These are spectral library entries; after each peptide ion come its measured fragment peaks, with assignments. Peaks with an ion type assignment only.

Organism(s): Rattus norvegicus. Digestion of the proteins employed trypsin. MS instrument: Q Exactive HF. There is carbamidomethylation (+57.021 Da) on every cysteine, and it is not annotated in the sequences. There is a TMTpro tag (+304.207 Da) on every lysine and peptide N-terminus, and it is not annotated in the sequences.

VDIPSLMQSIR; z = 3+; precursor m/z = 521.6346
m_z: 157.097 intensity: 7 ann: PS-CO internal
m_z: 158.092 intensity: 2 ann: y1-NH3
m_z: 167.081 intensity: 7 ann: PS-H2O internal
m_z: 173.128 intensity: 3 ann: SL-CO internal
m_z: 175.119 intensity: 10 ann: y1
m_z: 185.092 intensity: 7 ann: PS internal
m_z: 201.123 intensity: 2 ann: SL internal
m_z: 260.106 intensity: 3 ann: MQ internal
m_z: 280.166 intensity: 3 ann: IPS-H2O internal
m_z: 288.203 intensity: 2 ann: y2
m_z: 298.176 intensity: 3 ann: IPS internal
m_z: 305.214 intensity: 5 ann: tag ion
m_z: 375.235 intensity: 7 ann: y3
m_z: 376.288 intensity: 2 ann: a1
m_z: 404.283 intensity: 9 ann: b1
m_z: 486.266 intensity: 4 ann: y4-NH3
m_z: 503.294 intensity: 18 ann: y4
m_z: 519.310 intensity: 100 ann: b2
m_z: 604.399 intensity: 8 ann: a3
m_z: 617.306 intensity: 2 ann: y5-NH3
m_z: 632.394 intensity: 44 ann: b3
m_z: 634.334 intensity: 35 ann: y5
m_z: 747.418 intensity: 24 ann: y6
m_z: 798.468 intensity: 13 ann: b5-H2O
m_z: 816.486 intensity: 6 ann: b5
m_z: 834.450 intensity: 49 ann: y7
m_z: 913.491 intensity: 11 ann: y8-H2O
m_z: 931.503 intensity: 33 ann: y8
Confidence: firm, 99%

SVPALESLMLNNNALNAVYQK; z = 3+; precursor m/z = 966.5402
m_z: 305.214 intensity: 7 ann: tag ion
m_z: 392.247 intensity: 13 ann: b1
m_z: 414.173 intensity: 7 ann: NNNA internal
m_z: 451.320 intensity: 45 ann: y1
m_z: 491.315 intensity: 56 ann: b2
m_z: 562.351 intensity: 8 ann: y2-NH3
m_z: 579.379 intensity: 32 ann: y2
m_z: 659.405 intensity: 55 ann: b4
m_z: 742.442 intensity: 100 ann: y3
m_z: 772.489 intensity: 60 ann: b5
m_z: 841.510 intensity: 41 ann: y4
m_z: 901.532 intensity: 54 ann: b6
m_z: 912.548 intensity: 27 ann: y5
m_z: 970.553 intensity: 85 ann: b7-H2O
m_z: 988.564 intensity: 53 ann: b7
m_z: 1009.565 intensity: 7 ann: y6-NH3
m_z: 1026.591 intensity: 39 ann: y6
m_z: 1073.654 intensity: 8 ann: a8
m_z: 1083.637 intensity: 52 ann: b8-H2O
m_z: 1101.648 intensity: 46 ann: b8
m_z: 1139.674 intensity: 21 ann: y7
m_z: 1210.712 intensity: 10 ann: y8
m_z: 1232.688 intensity: 50 ann: b9
m_z: 1324.757 intensity: 6 ann: y9
m_z: 1345.773 intensity: 23 ann: b10
m_z: 1459.817 intensity: 8 ann: b11
m_z: 1573.860 intensity: 14 ann: b12
m_z: 1687.900 intensity: 8 ann: b13
m_z: 1741.912 intensity: 18 ann: b14-NH3
m_z: 1758.937 intensity: 27 ann: b14
m_z: 2040.079 intensity: 10 ann: b17-NH3
m_z: 2057.099 intensity: 9 ann: b17
Confidence: firm, 99%